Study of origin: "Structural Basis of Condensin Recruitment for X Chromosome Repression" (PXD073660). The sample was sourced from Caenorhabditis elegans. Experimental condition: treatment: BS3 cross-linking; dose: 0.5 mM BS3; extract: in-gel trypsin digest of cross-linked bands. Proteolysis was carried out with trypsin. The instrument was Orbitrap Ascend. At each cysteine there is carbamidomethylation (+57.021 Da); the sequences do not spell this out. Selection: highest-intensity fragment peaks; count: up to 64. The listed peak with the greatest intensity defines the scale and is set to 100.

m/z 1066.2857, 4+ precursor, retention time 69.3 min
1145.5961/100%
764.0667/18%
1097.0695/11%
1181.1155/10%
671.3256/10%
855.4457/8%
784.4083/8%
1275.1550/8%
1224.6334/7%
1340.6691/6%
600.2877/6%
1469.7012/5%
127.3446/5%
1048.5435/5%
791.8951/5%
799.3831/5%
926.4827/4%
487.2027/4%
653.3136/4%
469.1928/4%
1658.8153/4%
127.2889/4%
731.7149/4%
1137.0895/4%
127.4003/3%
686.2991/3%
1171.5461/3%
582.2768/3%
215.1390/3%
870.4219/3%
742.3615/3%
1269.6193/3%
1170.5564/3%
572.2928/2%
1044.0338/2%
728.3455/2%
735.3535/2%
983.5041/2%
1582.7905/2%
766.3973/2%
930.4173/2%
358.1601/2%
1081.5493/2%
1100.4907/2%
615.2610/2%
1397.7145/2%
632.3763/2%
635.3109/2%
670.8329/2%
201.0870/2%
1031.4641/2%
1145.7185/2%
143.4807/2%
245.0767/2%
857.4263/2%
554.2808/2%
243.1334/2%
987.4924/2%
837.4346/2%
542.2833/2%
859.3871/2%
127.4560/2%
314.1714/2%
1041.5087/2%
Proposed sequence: ELEDIALAADEVAELMTSAPPPQLVGPSAEMREEIQNIGK, 0.99
Modifications: none | Calculated monoisotopic mass: 4261.1134 Da | Precursor mass error: +0.1 ppm | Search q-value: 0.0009
Fragment assignments: 1658.8153: y15 | 1048.5435: y19++ | 1097.0695: y20++ | 731.7149: y20+++ | 1145.5961: y21++ | 764.0667: y21+++ | 1181.1155: y22++ | 1224.6334: y23++ | 1275.1550: y24++ | 243.1334: b2 | 487.2027: b4 | 600.2877: b5 | 671.3256: b6 | 784.4083: b7 | 855.4457: b8 | 926.4827: b9 | 1041.5087: b10 | 1170.5564: b11 | 1269.6193: b12 | 1340.6691: b13 | 1469.7012: b14 | 1582.7905: b15 | 1137.0895: y21-NH3++ | 469.1928: b4-H2O | 582.2768: b5-H2O | 653.3136: b6-H2O | 766.3973: b7-H2O | 837.4346: b8-H2O | 215.1390: a2 | 572.2928: a5 | 201.0870: internal-AE | 245.0767: internal-ED | 314.1714: internal-AEL | 358.1601: internal-LED | 632.3763: internal-PPPQLV